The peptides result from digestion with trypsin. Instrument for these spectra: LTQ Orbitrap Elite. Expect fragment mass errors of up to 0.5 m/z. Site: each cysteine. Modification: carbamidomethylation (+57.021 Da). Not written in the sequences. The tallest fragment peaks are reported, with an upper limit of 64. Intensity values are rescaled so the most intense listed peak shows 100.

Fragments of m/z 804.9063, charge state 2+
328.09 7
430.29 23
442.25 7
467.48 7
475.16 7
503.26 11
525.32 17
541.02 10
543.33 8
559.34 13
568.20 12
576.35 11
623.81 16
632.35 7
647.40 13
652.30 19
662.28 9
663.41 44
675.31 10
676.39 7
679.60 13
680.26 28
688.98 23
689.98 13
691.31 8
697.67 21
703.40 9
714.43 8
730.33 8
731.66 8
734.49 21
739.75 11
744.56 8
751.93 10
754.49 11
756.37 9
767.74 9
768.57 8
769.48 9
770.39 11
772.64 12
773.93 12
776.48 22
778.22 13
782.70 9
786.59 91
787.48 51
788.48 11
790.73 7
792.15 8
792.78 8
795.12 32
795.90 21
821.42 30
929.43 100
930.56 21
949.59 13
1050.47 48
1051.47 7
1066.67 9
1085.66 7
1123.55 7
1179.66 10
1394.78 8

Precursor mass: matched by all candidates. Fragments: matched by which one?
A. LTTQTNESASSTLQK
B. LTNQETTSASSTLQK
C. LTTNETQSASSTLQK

Answer C: LTTNETQSASSTLQK. Matched b and y fragment ions: 8 for A, 7 for B and 15 for C.

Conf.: almost certain
Fragment ions: 430.29 is b4 | 475.16 is y9++ | 559.34 is b5 | 576.35 is y5 | 632.35 is a6 | 647.40 is y12++ | 663.41 is y6 | 734.49 is y7 | 770.39 is b7-H2O | 821.42 is y8 | 929.43 is b9-NH3 | 930.56 is b9-NH3 13C | 949.59 is y9 | 1050.47 is y10 | 1051.47 is y10 13C | 1179.66 is y11 | 1394.78 is y13